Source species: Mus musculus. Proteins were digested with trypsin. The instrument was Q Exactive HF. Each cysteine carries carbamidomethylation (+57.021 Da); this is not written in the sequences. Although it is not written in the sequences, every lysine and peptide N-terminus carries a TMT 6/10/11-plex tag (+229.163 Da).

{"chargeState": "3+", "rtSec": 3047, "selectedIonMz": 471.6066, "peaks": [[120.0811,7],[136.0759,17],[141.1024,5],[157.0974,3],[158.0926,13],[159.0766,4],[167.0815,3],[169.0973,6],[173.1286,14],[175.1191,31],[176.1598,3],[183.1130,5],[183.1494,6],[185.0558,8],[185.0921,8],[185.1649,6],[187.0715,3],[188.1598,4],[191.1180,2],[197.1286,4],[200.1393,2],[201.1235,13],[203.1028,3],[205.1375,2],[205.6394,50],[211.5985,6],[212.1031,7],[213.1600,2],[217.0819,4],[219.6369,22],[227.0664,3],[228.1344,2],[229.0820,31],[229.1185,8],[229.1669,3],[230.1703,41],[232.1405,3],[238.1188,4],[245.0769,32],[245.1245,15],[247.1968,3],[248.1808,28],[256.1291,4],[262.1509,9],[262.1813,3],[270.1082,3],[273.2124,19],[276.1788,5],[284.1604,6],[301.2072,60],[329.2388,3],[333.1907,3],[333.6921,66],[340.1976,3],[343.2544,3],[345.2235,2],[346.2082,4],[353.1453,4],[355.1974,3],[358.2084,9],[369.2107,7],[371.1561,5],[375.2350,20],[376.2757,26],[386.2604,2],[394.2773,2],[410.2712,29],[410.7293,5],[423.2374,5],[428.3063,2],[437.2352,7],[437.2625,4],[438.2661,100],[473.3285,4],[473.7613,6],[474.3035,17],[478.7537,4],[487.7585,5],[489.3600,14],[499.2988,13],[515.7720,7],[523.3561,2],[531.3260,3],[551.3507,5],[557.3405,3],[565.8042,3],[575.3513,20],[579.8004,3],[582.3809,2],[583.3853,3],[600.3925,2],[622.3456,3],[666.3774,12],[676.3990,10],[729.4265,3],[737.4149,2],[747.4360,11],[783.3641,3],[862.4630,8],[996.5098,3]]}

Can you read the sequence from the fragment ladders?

The precursor ion (m/z 471.6066, charge 3+) has a neutral mass of 1411.798 Da.

The y ladder begins at 19.018 (water plus a proton) and is read from the C-terminus:
y1 175.1191: +156.1013 = R
y2 262.1509: +87.0318 = S
y3 375.2350: +113.0841 = L/I
y4 474.3035: +99.0685 = V
y5 575.3513: +101.0478 = T
y6 676.3990: +101.0477 = T
y7 747.4360: +71.0370 = A
y8 862.4630: +115.0270 = D
Gap between the last y ion and the whole peptide (MH+): 550.34 = residues not identified by this step

The b series is read from the N-terminus and starts from a proton (1.007):
b1 301.2072: +300.1999 = A with the terminal +229.16
b2 438.2661: +137.0589 = H
b3 551.3507: +113.0846 = L/I
b4 666.3774: +115.0267 = D
b5 737.4149: +71.0375 = A

Matched peptide: AHLDATTVLSR. Calculated mass: 1411.799 Da. The steps do not tell L from I, so the letters chosen there are not shown by the ladders.

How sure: 99%
Interpreted peaks: 175.1191 = y1+ +R, 262.1509 = y2+ +S, 375.2350 = y3+ +L, 474.3035 = y4+ +V, 575.3513 = y5+ +T, 676.3990 = y6+ +T, 747.4360 = y7+ +A, 862.4630 = y8+ +D, 301.2072 = b1+ +A, 438.2661 = b2+ +H, 219.6369 = b2++, 551.3507 = b3+ +L, 276.1788 = b3++, 666.3774 = b4+ +D, 333.6921 = b4++, 737.4149 = b5+ +A, 369.2107 = b5++, 158.0926 = y1-NH3+, 245.1245 = y2-NH3+, 358.2084 = y3-NH3+, 557.3405 = y5-H2O+, 729.4265 = y7-H2O+, 410.7293 = b6-H2O++, 273.2124 = a1+, 410.2712 = a2+, 523.3561 = a3+, 159.0766 = internal-DA-CO, 173.1286 = internal-TV-CO, 183.1130 = internal-TV-H2O, 185.0921 = internal-TT-H2O, 185.1649 = internal-VL-CO, 187.0715 = internal-DA, 201.1235 = internal-TV, 203.1028 = internal-TT, 213.1600 = internal-VL, 229.1185 = internal-LD, 230.1703 = intact tag